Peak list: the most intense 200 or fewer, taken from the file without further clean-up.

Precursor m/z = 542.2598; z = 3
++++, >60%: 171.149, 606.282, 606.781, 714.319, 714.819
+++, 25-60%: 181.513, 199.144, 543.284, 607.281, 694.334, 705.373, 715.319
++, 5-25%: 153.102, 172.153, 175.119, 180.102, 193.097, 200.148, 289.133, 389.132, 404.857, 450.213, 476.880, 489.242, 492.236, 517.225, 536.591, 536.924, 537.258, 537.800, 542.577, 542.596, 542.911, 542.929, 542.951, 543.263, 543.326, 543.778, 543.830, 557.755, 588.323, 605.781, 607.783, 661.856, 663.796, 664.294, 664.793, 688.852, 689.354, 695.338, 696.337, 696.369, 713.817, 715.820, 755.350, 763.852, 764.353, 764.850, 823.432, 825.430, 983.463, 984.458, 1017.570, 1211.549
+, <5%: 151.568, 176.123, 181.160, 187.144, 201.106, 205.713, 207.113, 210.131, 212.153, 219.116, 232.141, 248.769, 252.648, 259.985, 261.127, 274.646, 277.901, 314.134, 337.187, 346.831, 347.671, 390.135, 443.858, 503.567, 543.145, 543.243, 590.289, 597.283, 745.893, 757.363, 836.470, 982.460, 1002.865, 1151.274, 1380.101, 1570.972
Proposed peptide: VVTDPMC(cam)KPFSMGR (0.99)
Modified residues: carbamidomethylation on C7 | Precursor error: +0.3 ppm | Stretches of unproven order: T3-D4, P5-M6, C7-K8, S11-M12
Peak labels: 171.15 [a2], 199.14 [b2], 694.33 [y6], 605.78 [y10++], 695.34 [y6 isotope], 172.15 [a2 isotope], 713.82 [y12++], 175.12 [y1], 389.13 [PMC(cam) internal], 200.15 [b2 isotope], 696.34 [y6 2nd isotope], 450.21 [y4], 517.23 [PMC(cam)K internal], 597.28 [y5], 982.46 [y8], 347.67 [y6++], 232.14 [y2], 314.13 [TDP internal]

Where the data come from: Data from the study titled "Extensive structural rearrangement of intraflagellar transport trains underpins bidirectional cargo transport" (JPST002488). Taxonomy: Chlamydomonas reinhardtii. Deciliated cilia cross-linked in situ with 1 mM DSSO, acetone precipitated, reduced, alkylated, digested with trypsin/LysC, C18 desalted, fractionated by Superdex 30 size exclusion chromatography; Orbitrap Eclipse LC-MS with FAIMS at several compensation voltages. Sample details: strain: CC-4422 (dhc1b-3, mt+); genotype: dhc1b-3 temperature-sensitive dynein-2 heavy chain mutant; material: cilia; treatment: 34 °C for 10 hours, in situ DSSO cross-linking; medium: Tris-acetate-phosphate (TAP); extract: DSSO cross-linked peptides, size exclusion chromatography fraction; fraction: SEC B12. Proteins were proteolysed with trypsin. Instrument used: Orbitrap Eclipse.